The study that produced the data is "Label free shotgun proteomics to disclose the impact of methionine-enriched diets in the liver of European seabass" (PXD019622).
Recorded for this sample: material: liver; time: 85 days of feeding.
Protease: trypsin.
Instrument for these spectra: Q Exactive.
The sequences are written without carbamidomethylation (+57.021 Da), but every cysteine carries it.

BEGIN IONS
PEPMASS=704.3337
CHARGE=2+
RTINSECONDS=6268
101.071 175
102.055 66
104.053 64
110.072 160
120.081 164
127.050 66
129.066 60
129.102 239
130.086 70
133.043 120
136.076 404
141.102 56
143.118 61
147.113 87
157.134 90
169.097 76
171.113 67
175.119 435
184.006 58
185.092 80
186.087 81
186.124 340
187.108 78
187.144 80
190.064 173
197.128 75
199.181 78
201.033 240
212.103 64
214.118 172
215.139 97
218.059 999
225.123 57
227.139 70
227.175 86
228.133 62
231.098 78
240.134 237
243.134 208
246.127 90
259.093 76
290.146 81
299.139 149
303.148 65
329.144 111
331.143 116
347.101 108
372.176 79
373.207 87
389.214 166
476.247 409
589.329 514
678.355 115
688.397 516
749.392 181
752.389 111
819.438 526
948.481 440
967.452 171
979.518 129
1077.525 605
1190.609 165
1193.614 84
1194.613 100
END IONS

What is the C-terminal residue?
Arginine, written R.

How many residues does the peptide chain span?
12 residues long.

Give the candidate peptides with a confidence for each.
GCIEEMVLSVDR (prob. 99%)

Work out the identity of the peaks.
102.055 -> immonium E; 104.053 -> immonium M; 133.043 -> immonium C(cam); 169.097 -> internal SV-H2O; 175.119 -> y1; 187.108 -> internal SV; 190.064 -> a2; 215.139 -> internal IE-CO; 218.059 -> b2; 225.123 -> internal IE-H2O; 231.098 -> internal EE-CO; 243.134 -> internal IE; 259.093 -> internal EE; 290.146 -> y2; 303.148 -> a3; 331.143 -> b3; 372.176 -> internal IEE; 389.214 -> y3; 476.247 -> y4; 589.329 -> y5; 688.397 -> y6; 819.438 -> y7; 948.481 -> y8; 1077.525 -> y9; 1190.609 -> y10